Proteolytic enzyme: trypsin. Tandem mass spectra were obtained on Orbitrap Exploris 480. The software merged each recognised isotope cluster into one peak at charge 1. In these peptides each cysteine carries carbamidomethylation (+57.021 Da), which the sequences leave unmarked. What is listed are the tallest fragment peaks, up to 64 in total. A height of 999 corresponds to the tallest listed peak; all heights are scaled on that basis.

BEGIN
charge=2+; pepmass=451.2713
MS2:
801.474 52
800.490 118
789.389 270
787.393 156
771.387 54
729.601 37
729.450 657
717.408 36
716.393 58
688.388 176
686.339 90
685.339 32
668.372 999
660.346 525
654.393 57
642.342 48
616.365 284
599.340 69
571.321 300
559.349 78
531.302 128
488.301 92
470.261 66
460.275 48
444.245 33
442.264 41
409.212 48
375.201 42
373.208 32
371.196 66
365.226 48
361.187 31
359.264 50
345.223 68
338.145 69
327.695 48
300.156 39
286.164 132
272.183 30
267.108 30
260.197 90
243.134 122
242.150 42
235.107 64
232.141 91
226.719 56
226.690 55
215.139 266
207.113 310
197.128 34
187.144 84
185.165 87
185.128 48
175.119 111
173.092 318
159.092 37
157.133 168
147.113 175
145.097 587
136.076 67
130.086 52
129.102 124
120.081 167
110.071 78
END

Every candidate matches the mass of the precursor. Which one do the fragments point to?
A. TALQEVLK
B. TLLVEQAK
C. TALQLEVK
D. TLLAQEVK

A (TALQEVLK). Match counts for b and y ions: 10 for A, 3 for B, 7 for C and 3 for D.

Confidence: 0.99
Peak annotations: y6 = 729.450, a2 = 145.097, b2 = 173.092, y5 = 616.365, y1 = 147.113, y1-H2O = 129.102, y7 = 800.490, y4 = 488.301, y2 = 260.197, y5-NH3 = 599.340, internal LQEV = 470.261, y1-NH3 = 130.086, y3 = 359.264, b6 = 642.342, y6^2 = 365.226, p-H2O^2 = 442.264